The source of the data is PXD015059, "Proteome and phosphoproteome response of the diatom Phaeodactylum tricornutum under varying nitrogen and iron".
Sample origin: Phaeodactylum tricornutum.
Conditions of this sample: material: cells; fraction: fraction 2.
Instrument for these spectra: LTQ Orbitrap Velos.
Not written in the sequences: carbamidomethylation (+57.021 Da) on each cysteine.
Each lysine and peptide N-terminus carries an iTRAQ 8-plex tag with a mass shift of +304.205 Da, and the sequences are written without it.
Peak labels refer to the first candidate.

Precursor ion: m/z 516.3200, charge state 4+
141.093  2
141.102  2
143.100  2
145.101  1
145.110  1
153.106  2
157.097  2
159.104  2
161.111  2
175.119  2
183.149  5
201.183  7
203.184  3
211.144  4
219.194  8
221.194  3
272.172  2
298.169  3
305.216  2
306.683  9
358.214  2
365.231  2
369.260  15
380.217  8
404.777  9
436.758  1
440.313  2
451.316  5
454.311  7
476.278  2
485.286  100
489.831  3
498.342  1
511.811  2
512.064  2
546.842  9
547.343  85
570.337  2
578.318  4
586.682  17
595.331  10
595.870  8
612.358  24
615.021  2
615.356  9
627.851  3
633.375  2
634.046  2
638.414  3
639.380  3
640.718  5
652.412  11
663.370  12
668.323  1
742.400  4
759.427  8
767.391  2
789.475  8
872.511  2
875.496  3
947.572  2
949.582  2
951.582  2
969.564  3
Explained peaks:
485.29 y8++
547.34 b5++
612.36 y5
369.26 b1++
663.37 y12++
652.41 b7++
595.33 y5-NH3
306.68 y5++
404.78 b2++
380.22 y6++
759.43 y6
595.87 b6++
454.31 b3++
183.15 internal PL-CO
211.14 internal PL
742.40 y6-NH3
578.32 y10++
627.85 y11++
489.83 b4++
969.56 y8
298.17 y5-NH3++
272.17 y2
305.22 tag ion
175.12 y1
512.06 precursor-H2O++++ M+1
511.81 precursor-H2O++++
476.28 y8-H2O++
358.21 internal PLF
872.51 y7
436.76 y7++
Possible peptides:
* KAVADPLFPSRPR, 90%
Calculated mass: 2061.2309 Da | Precursor mass error: +9.7 ppm | Bonds covered: 10 of 12 | Measured neutral mass: 2061.251 Da